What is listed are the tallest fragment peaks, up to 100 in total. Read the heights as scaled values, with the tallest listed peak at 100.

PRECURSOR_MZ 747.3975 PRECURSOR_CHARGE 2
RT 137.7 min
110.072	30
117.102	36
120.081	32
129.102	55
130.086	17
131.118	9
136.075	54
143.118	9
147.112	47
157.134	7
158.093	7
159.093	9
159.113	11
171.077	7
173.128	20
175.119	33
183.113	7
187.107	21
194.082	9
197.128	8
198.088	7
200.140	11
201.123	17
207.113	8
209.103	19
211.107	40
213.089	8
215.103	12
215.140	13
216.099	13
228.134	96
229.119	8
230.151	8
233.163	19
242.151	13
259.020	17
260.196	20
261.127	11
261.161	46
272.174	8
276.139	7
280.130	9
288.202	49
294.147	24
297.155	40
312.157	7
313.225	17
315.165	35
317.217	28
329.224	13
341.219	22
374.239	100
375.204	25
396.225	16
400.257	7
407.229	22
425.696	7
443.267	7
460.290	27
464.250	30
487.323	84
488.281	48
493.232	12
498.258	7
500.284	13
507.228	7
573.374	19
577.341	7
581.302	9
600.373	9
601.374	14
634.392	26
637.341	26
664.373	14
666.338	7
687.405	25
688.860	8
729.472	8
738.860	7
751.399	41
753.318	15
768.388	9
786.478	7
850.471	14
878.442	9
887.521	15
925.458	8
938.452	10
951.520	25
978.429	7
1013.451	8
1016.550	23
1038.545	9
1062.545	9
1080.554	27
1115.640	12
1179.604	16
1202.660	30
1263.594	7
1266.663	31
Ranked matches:
#1 VQSVETVSSLGIM[+15.9949]K (prob. 99%)
Modifications: oxidation on M13
Molecular formula: C63H112N16O23S
Calculated monoisotopic mass: 1492.7807 Da
Error: -0.2 ppm
Share of listed intensity explained: 36%
Bond coverage: 12 of 13
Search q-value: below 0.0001
Protein's organism: Danio rerio
Observed mass: 1492.780 Da
Order not fixed by the main ion series: V1-Q2
Explained peaks: 228.134 b_2; 129.102 y_1-H2O; 147.112 y_1; 751.399 y_7; 297.155 b_3-H2O; 211.107 b_2-NH3; 315.165 b_3; 1266.663 y_12; 464.250 y_4; 1202.660 y_12-CH4SO; 1080.554 y_10; 687.405 y_7-CH4SO; 951.520 y_9; 294.147 y_2; 407.229 y_3; 130.086 y_1-NH3; 396.225 b_4-H2O; 887.521 y_9-CH4SO; 850.471 y_8; 664.373 y_6; 200.140 a_2; 1062.545 y_10-H2O; 581.302 y_11-H2O^2; 600.373 y_6-CH4SO; 688.860 y_13-H2O^2; 230.151 y_2-CH4SO; 400.257 y_4-CH4SO; 577.341 y_5; 276.139 y_2-H2O

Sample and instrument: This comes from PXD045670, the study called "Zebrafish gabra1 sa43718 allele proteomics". The sample originates from Danio rerio. Sample details: material: whole brain homogenate. Digestion of the proteins employed trypsin. Run on Q Exactive.